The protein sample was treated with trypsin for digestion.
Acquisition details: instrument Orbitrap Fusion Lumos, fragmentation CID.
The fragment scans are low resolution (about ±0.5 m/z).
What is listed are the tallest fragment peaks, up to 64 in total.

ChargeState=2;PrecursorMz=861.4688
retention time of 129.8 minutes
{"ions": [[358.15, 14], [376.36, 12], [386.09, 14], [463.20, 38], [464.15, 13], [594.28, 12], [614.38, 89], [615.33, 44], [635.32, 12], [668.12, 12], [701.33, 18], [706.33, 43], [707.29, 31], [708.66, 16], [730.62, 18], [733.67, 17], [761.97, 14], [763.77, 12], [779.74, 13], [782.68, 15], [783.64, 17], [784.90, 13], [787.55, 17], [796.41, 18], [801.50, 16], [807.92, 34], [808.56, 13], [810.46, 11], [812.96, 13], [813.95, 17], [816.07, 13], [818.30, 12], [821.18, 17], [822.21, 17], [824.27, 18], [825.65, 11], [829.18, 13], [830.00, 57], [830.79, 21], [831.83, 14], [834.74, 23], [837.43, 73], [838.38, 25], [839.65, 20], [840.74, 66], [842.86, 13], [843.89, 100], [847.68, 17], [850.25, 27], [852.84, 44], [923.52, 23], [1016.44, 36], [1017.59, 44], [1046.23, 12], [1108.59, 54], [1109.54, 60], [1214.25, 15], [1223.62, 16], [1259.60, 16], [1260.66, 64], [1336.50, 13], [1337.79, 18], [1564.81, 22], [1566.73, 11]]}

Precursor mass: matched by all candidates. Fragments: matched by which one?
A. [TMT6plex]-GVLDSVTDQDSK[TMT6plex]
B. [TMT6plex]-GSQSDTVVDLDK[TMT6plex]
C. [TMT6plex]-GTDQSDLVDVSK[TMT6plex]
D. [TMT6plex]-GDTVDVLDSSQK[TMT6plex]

Answer: A, [TMT6plex]-GVLDSVTDQDSK[TMT6plex]. Count the b and y ions that match: 12 for A, 2 for B, 4 for C and 2 for D.

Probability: 99%
Peak annotations: 358.15 is a2 or y1-H2O, 376.36 is y1, 386.09 is b2, 463.20 is y2, 464.15 is y2 iso1, 614.38 is b4, 615.33 is b4 iso1, 701.33 is b5, 706.33 is y4, 821.18 is y5, 852.84 is parent-H2O++, 1016.44 is b8, 1108.59 is y8, 1223.62 is y9, 1259.60 is b10, 1336.50 is y10